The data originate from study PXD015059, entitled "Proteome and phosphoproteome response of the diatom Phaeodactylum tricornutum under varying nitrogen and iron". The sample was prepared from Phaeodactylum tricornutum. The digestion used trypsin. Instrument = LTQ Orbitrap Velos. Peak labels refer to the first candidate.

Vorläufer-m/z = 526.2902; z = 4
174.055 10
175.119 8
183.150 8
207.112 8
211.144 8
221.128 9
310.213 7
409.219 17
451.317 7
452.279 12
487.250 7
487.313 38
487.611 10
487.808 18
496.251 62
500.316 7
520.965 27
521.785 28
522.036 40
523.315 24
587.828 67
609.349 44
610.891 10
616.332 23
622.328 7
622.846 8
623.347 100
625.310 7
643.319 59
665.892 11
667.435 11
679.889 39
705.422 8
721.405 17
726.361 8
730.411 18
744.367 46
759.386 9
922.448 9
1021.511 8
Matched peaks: 175.119 (y1 +R), 409.219 (y3 +FS), 496.251 (y4 +S), 643.319 (y5 +F), 744.367 (y6 +T), 587.828 (b7²⁺), 623.347 (b8²⁺ +A), 679.889 (b9²⁺ +L), 730.411 (b10²⁺ +T), 625.310 (y5-H2O), 726.361 (y6-H2O), 721.405 (b10-H2O²⁺), 521.785 (precursor-H2O⁴⁺), 522.036 (precursor-NH3⁴⁺)
Assignment: [iTRAQ8plex]-IDRLGPW[Dioxidation]ALTFSFSR (favoured)